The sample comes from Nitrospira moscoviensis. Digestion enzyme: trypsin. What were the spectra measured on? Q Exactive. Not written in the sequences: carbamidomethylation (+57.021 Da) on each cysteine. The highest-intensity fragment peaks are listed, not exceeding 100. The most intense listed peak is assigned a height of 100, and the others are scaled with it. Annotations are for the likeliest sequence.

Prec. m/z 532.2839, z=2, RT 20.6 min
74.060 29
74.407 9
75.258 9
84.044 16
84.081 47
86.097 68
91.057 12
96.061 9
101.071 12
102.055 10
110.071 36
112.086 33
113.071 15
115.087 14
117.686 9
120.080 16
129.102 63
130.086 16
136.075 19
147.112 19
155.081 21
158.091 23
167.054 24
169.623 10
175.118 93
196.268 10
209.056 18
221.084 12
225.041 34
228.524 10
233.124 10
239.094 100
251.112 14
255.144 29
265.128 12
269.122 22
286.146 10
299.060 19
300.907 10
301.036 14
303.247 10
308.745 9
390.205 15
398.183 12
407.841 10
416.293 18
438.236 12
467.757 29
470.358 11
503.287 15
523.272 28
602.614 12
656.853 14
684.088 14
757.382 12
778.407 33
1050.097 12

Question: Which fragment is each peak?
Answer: 74.060 -> imm(T), 84.044 -> imm(E-H2O), 86.097 -> imm(L/I), 101.071 -> imm(Q), 102.055 -> a1, 112.086 -> imm(R-NH3), 120.080 -> imm(F), 158.091 -> y1-NH3, 175.118 -> y1, 269.122 -> b2-NH3, 286.146 -> b2, 390.205 -> y3, 467.757 -> y7++, 503.287 -> y4, 523.272 -> parent-H2O++, 757.382 -> b6-H2O, 778.407 -> y6

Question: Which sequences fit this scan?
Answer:
  ERFQLTNR, 98%

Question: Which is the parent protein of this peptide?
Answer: HTH luxR-type domain-containing protein (NITMOv2_3419, A0A0K2GFT1), residues 141 to 148.

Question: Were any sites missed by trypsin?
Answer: Total missed: 1 (after R2).